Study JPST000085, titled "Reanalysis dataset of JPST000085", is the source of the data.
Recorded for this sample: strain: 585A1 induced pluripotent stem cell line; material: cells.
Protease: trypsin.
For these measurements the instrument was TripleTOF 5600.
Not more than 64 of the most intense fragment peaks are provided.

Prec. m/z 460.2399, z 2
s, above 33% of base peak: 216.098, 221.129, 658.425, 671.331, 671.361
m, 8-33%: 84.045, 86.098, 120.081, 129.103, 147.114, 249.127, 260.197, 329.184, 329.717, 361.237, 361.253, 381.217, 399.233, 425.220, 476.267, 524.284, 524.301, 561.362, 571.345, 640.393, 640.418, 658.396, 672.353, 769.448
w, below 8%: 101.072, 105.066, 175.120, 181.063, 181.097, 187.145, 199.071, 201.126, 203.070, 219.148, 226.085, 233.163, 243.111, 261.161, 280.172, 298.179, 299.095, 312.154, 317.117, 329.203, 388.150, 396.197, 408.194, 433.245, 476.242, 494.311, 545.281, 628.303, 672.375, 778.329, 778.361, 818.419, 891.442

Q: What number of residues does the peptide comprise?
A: Its length is 7 residues.

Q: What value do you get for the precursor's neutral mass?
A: Using (m/z − 1.00728) × 2, the mass is 918.465 Da.

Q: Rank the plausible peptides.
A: TFFVSYR
Probability correct: 99%

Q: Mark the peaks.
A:
m/z 120.08: immonium F
m/z 175.12: y1
m/z 221.13: a2
m/z 249.13: b2
m/z 396.20: b3
m/z 408.19: y3-17
m/z 425.22: y3
m/z 524.28: y4
m/z 671.36: y5
m/z 818.42: y6

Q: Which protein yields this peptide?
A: REST corepressor 2 (RCOR2, Q8IZ40), residues 368 to 374.

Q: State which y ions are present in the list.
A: y1, y3, y4, y5 and y6.